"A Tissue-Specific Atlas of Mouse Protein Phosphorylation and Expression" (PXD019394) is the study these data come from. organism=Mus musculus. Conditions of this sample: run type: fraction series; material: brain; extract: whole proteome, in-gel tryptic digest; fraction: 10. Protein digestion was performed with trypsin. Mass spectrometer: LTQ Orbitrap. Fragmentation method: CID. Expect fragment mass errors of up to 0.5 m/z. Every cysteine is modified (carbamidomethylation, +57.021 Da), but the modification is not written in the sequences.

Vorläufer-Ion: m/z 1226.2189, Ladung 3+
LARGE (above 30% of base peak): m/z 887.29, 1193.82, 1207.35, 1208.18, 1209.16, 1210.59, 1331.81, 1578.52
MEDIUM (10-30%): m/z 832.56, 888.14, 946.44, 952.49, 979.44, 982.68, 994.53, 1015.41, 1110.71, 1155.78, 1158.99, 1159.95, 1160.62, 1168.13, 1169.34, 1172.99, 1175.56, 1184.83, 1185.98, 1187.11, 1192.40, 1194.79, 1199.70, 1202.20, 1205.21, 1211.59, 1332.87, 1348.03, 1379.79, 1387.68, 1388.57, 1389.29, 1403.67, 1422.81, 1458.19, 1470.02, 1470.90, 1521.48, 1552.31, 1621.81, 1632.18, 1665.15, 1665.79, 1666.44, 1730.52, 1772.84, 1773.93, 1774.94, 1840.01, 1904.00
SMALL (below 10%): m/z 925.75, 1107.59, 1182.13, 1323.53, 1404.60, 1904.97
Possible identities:
- CWSSDTYNPVPGVM[+15.9949]HGVPSSNNYQGGFGTTLMAK with an M+1 precursor (prob. 40%)
- CWSSDTYNPVPGVM[+15.9949]HGVPSSN[+0.9840]NYQGGFGTTLMAK (prob. 20%)
- CWSSDTYNPVPGVM[+15.9949]HGVPSSNN[+0.9840]YQGGFGTTLMAK (prob. 15%)
- CWSSDTYN[+0.9840]PVPGVM[+15.9949]HGVPSSNNYQGGFGTTLMAK (prob. 10%)
- something unlisted (prob. 15%)
Protein match: 3-hydroxyisobutyrate dehydrogenase, mitochondrial (Hibadh, Q99L13)
Observed mass: 3675.635 Da (M+1 peak)
Fragment matches, taking the likeliest candidate:
y26²⁺	1331.81
y17²⁺	887.29
y30²⁺	1578.52
b10	1210.59
b10-H2O	1192.40
b10 M+1	1211.59
y17 M+1	1773.93
y17	1772.84
b22²⁺	1202.20
b17	1904.00
y31²⁺	1621.81
y27²⁺	1388.57
y11 or y32³⁺	1110.71
y10	982.68
y32²⁺	1665.15
y13	1387.68
b24²⁺	1348.03
b17²⁺	952.49
b17 M+1	1904.97